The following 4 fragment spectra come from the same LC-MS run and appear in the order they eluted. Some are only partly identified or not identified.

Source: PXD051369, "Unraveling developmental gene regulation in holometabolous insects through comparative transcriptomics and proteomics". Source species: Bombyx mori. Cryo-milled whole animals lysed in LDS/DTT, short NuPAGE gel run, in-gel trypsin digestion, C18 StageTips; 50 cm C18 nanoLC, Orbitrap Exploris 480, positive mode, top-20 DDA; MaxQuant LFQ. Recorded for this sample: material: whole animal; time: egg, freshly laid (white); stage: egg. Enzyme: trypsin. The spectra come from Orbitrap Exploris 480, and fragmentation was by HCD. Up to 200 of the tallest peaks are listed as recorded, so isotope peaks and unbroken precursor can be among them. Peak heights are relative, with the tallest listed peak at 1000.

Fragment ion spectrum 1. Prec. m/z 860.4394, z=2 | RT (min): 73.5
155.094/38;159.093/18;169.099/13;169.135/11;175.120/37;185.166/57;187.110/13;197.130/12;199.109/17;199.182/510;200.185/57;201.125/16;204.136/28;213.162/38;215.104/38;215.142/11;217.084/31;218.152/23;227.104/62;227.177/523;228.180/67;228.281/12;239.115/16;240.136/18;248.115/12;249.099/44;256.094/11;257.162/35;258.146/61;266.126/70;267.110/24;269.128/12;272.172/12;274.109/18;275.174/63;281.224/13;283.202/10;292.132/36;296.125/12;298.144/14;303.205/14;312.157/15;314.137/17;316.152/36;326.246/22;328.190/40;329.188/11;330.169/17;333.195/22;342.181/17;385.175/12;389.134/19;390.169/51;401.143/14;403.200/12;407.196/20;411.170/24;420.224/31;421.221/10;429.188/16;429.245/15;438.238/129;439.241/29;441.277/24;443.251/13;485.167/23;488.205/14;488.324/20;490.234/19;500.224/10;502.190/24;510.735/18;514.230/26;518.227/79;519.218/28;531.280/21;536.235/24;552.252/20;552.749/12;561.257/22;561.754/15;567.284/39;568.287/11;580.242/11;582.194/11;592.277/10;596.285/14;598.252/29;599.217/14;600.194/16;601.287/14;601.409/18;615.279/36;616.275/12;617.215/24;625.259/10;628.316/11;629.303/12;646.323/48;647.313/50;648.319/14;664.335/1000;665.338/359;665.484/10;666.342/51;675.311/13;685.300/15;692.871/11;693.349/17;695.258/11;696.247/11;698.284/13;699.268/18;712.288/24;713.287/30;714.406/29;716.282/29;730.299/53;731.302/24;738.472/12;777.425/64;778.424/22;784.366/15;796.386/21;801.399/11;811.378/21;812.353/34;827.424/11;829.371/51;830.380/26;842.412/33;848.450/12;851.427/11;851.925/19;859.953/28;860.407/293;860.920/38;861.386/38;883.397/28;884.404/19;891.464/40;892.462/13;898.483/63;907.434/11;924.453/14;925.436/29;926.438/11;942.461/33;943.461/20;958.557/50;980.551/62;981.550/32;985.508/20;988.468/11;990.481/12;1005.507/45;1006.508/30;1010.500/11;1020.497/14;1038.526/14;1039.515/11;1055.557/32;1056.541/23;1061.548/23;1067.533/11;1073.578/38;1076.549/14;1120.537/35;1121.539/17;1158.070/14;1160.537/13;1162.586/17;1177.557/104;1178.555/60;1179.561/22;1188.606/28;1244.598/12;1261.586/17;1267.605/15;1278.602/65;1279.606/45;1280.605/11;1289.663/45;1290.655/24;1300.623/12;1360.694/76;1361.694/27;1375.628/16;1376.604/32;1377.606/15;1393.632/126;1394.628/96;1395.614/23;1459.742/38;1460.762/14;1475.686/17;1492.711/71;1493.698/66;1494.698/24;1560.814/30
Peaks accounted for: 275.174 y2 | 438.238 y3 | 567.284 y4 | 664.335 y5 | 777.425 y6 | 891.464 y7 | 1005.507 y8 | 1120.537 y9 | 1177.557 y10 | 1278.602 y11 | 1393.632 y12 | 1492.711 y13 | 227.177 b2 | 326.246 b3 | 441.277 b4 | 942.461 b9 | 257.162 y2-H2O | 258.146 y2-NH3 | 420.224 y3-H2O | 646.323 y5-H2O | 647.313 y5-NH3 | 1160.537 y10-NH3 | 1261.586 y11-NH3 | 1375.628 y12-H2O | 1376.604 y12-NH3 | 1475.686 y13-NH3 | 924.453 b9-H2O | 925.436 b9-NH3 | 1038.526 b10-NH3 | 199.182 a2 | 851.427 prec-NH3++ | 185.166 int. LV-CO | 187.110 int. VD-CO | 199.109 int. PE-CO | 213.162 int. LV | 215.104 int. VD | 217.084 int. DT | 227.104 int. PE | 292.132 int. YQ | 298.144 int. VDT-H2O | 316.152 int. VDT | 328.190 int. LVD | 342.181 int. NNI | 389.134 int. DTGD | 390.169 int. PEY | 401.143 int. GDNN | 518.227 int. PEYQ | 200.185 a2 13C | 228.180 b2 13C | 439.241 y3 13C | 568.287 y4 13C | 648.319 y5-NH3 13C | 665.338 y5 13C | 666.342 y5 13C2 | 778.424 y6 13C | 851.925 prec-NH3++ 13C | 892.462 y7 13C | 926.438 b9-NH3 13C | 943.461 b9 13C | 1006.508 y8 13C | 1121.539 y9 13C | 1178.555 y10 13C | 1179.561 y10 13C2 | 1279.606 y11 13C | 1280.605 y11 13C2 | 1377.606 y12-NH3 13C | 1394.628 y12 13C
Likeliest peptide: ILVDTGDNNIPEYQK via the M+1 peak
Match confidence: almost certain, 99%

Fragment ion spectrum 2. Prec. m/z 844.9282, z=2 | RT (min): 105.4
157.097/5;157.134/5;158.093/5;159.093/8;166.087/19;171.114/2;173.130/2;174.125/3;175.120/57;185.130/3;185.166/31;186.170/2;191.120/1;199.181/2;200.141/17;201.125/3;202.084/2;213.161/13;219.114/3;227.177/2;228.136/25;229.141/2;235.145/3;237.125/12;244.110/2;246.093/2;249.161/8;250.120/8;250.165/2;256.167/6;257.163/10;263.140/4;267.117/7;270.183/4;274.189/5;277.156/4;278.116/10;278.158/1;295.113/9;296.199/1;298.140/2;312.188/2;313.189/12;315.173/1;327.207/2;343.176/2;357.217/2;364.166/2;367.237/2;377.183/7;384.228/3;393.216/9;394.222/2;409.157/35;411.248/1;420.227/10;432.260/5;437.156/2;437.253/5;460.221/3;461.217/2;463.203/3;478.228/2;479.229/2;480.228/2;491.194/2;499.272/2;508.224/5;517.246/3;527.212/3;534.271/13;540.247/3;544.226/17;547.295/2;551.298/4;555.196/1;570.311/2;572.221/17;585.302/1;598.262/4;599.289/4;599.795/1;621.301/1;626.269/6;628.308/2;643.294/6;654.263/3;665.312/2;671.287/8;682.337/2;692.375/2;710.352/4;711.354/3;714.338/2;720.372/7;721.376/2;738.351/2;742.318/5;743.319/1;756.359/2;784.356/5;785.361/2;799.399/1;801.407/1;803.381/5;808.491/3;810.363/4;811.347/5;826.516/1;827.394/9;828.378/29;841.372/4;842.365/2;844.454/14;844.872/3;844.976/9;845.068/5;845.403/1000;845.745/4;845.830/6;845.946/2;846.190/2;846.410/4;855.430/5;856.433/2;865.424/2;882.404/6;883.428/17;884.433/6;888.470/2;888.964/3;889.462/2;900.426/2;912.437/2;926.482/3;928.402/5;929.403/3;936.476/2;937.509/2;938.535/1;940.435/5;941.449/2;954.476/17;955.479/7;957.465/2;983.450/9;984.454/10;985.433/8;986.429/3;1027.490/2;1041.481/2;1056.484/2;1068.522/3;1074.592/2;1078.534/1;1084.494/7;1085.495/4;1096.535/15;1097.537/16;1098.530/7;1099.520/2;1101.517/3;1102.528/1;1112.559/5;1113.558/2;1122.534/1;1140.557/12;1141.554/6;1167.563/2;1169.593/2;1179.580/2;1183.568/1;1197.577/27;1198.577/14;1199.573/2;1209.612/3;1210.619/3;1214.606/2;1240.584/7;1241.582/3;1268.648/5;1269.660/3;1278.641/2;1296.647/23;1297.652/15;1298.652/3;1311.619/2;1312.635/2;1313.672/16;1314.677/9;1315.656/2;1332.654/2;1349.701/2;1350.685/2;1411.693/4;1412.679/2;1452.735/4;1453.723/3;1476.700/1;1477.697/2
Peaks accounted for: 166.087 y1 | 237.125 y2 | 393.216 y3 | 1332.654 y11 | 1476.700 y13 | 213.161 b2 | 270.183 b3 | 357.217 b4 | 720.372 b7 | 883.428 b8 | 954.476 b9 | 1140.557 b10 | 1197.577 b11 | 599.289 b11++ | 1296.647 b12 | 1452.735 b13 | 219.114 y2-H2O | 865.424 b8-H2O | 1122.534 b10-H2O | 1278.641 b12-H2O | 185.166 a2 | 692.375 a7 | 926.482 a9 | 1112.559 a10 | 1268.648 a12 | 313.189 int. GVK[Formyl] | 327.207 int. VK[Formyl]A | 364.166 int. PEH | 384.228 int. GVK[Formyl]A | 499.272 int. WGVK[Formyl] | 598.262 int. PEHYA | 159.093 imm(W) | 186.170 a2 13C | 394.222 y3 13C | 599.795 b11++ 13C | 721.376 b7 13C | 884.433 b8 13C | 955.479 b9 13C | 1113.558 a10 13C | 1141.554 b10 13C | 1198.577 b11 13C | 1199.573 b11 13C2 | 1269.660 a12 13C | 1297.652 b12 13C | 1298.652 b12 13C2 | 1477.697 y13 13C
Likeliest peptide: VIGSPEHYAWGVK[Formyl]AF
Match confidence: highly likely, 90%

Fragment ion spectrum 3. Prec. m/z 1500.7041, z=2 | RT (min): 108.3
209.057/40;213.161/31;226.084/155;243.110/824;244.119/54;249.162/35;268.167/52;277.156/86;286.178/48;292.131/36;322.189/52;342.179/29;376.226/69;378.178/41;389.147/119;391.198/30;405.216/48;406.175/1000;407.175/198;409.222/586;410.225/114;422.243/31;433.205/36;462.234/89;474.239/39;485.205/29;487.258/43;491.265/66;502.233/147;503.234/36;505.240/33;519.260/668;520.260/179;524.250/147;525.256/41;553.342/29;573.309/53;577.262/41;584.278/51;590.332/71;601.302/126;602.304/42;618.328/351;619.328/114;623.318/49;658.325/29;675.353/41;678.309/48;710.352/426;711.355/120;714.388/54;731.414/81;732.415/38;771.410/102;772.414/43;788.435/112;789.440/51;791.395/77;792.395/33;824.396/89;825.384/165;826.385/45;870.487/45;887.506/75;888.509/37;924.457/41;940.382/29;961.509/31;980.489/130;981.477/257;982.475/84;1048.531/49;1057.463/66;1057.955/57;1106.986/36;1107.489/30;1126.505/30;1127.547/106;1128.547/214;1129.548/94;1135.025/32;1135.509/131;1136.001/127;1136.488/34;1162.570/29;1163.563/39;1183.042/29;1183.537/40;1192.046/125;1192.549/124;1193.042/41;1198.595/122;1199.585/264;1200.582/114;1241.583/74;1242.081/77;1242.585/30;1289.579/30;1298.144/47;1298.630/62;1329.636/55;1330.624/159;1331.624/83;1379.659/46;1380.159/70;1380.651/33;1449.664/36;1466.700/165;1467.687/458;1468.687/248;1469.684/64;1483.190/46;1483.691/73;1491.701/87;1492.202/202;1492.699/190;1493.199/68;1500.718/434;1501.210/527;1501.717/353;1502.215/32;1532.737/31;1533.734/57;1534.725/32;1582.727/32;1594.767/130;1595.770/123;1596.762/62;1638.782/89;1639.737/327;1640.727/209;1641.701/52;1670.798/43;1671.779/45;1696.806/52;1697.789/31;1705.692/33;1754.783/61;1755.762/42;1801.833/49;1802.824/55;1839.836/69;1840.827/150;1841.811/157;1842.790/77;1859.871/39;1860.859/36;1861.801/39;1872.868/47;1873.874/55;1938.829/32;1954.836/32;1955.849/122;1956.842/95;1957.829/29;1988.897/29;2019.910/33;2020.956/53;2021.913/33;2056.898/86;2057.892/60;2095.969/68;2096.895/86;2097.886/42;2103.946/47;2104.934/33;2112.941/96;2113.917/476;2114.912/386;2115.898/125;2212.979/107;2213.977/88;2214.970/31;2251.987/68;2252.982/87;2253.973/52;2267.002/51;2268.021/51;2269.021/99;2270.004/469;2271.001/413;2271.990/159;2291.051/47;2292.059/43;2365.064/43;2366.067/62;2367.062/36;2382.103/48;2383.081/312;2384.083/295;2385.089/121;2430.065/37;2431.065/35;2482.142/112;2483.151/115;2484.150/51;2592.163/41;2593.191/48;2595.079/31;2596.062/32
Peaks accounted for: 391.198 y3 | 462.234 y4 | 577.262 y5 | 678.309 y6 | 791.395 y7 | 961.509 y9 | 1048.531 y10 | 1163.563 y11 | 710.352 y13++ | 1533.734 y14 | 1696.806 y15 | 1859.871 y16 | 1988.897 y17 | 2103.946 y18 | 2267.002 y19 | 2430.065 y20 | 286.178 b3 | 1467.687 b12 | 2096.895 b18 | 268.167 b3-H2O | 553.342 b6-H2O | 1449.664 b12-H2O | 2021.913 b17-H2O | 2592.163 b23-H2O | 1491.701 prec-H2O++ | 1492.202 prec-NH3++ | 792.395 y7 13C | 1468.687 b12 13C | 1469.684 b12 13C2 | 1492.699 prec-NH3++ 13C | 1493.199 prec-NH3++ 13C2 | 1534.725 y14 13C | 1860.859 y16 13C | 2097.886 b18 13C | 2104.934 y18 13C | 2268.021 y19 13C | 2269.021 y19 13C2 | 2431.065 y20 13C
Likeliest peptide: ALTITAYYDEYYNQQN[Deamidated]SGILTDATDR
Match confidence: highly likely, 90%
Other possibilities: ALTITAYYDEYYN[Deamidated]QQNSGILTDATDR [less likely, 5%]
Localization is not certain.

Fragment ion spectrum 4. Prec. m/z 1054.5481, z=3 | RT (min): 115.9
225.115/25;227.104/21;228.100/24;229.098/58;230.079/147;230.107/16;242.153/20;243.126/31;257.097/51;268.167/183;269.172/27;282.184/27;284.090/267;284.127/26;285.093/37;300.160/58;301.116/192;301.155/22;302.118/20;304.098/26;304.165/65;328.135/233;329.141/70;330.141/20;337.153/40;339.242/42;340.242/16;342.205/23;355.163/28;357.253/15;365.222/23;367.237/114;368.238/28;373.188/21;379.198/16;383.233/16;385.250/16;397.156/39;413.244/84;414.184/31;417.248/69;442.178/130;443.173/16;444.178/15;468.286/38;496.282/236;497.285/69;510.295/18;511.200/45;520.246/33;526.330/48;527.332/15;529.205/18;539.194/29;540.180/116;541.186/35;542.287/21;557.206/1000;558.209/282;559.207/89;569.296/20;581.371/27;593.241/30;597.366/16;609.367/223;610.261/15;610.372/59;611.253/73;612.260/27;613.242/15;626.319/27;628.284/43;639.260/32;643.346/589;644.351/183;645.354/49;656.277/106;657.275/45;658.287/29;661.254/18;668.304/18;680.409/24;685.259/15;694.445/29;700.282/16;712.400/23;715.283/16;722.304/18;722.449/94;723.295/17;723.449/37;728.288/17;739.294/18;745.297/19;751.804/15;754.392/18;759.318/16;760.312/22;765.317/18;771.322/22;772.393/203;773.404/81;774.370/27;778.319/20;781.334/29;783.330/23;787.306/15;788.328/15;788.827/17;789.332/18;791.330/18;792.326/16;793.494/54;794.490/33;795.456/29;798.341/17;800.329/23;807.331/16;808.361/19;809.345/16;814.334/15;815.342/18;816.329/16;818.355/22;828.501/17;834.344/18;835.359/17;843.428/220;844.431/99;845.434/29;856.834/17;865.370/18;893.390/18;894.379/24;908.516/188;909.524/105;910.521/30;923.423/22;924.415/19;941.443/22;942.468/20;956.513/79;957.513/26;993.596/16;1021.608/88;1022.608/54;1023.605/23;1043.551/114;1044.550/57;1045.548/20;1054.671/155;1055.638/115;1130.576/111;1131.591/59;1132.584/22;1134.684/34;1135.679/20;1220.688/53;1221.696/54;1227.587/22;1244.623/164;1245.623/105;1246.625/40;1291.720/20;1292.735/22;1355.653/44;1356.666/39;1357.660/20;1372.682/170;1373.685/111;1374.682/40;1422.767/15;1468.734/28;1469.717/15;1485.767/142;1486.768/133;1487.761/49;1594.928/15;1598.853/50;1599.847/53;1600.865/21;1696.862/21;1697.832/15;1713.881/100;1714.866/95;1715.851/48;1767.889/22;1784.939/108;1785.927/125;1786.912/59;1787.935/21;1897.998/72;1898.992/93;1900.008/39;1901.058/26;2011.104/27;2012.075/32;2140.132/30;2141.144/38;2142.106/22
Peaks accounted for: 304.165 y2 | 417.248 y3 | 643.346 y5 | 772.393 y6 | 843.428 y7 | 956.513 y8 | 1043.551 y9 | 1130.576 y10 | 1244.623 y11 | 1372.682 y12 | 1485.767 y13 | 1598.853 y14 | 1713.881 y15 | 1784.939 y16 | 1897.998 y17 | 2011.104 y18 | 2140.132 y19 | 257.097 b2 | 328.135 b3 | 442.178 b4 | 557.206 b5 | 656.277 b6 | 626.319 y5-NH3 | 1227.587 y11-NH3 | 1355.653 y12-NH3 | 1468.734 y13-NH3 | 1696.862 y15-NH3 | 1767.889 y16-NH3 | 539.194 b5-H2O | 540.180 b5-NH3 | 229.098 a2 | 414.184 a4 | 628.284 a6 | 227.104 int. EP | 230.079 int. ND | 242.153 int. IQ | 268.167 int. PVA | 300.160 int. AVE | 301.116 int. AND | 342.205 int. VEI | 367.237 int. VPVA | 413.244 int. AVEI | 496.282 int. PVAVE | 609.367 int. PVAVEI | 269.172 int. PVA 13C | 302.118 int. AND 13C | 329.141 b3 13C | 368.238 int. VPVA 13C | 497.285 int. PVAVE 13C | 541.186 b5-NH3 13C | 558.209 b5 13C | 559.207 b5 13C2 | 610.372 int. PVAVEI 13C | 644.351 y5 13C | 645.354 y5 13C2 | 657.275 b6 13C | 773.404 y6 13C | 844.431 y7 13C | 845.434 y7 13C2 | 957.513 y8 13C | 1044.550 y9 13C | 1045.548 y9 13C2 | 1245.623 y11 13C | 1246.625 y11 13C2 | 1356.666 y12-NH3 13C | 1357.660 y12-NH3 13C2 | 1373.685 y12 13C | 1374.682 y12 13C2 | 1486.768 y13 13C | 1487.761 y13 13C2 | 1599.847 y14 13C | 1898.992 y17 13C | 1900.008 y17 13C2 | 2141.144 y19 13C
Likeliest peptide: C[Pyro-carbamidomethyl]LANDVPVAVEILADIIQNSSLAEPEIER
Match confidence: more likely than not, 75%
Other possibilities: none of these [less likely, 25%]